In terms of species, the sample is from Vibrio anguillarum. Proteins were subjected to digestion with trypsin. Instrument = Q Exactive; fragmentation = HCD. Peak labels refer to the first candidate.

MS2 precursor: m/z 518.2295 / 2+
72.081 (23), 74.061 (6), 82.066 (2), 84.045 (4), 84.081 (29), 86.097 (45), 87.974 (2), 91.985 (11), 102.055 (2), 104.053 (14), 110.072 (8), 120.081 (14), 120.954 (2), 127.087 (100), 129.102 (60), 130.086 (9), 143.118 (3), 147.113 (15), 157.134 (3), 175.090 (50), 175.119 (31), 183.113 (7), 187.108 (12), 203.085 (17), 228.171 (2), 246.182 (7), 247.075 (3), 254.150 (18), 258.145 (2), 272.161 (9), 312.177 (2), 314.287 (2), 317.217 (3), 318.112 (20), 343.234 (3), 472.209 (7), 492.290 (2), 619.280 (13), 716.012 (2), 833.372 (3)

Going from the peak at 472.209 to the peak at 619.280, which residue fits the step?
Gap 147.071: phenylalanine (F), residue mass 147.068.

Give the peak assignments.
175.119 (y1); 312.177 (y2); 472.209 (y3); 619.280 (y4); 833.372 (y6); 203.085 (b2); 318.112 (b3); 175.090 (a2); 72.081 (imm V); 104.053 (imm M); 110.072 (imm H); 120.081 (imm F)

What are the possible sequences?
AMDVFC[+57.0215]HR
Chance of being right: 99%

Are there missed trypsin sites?
Zero missed sites.

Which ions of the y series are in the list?
y1, y2, y3, y4 and y6.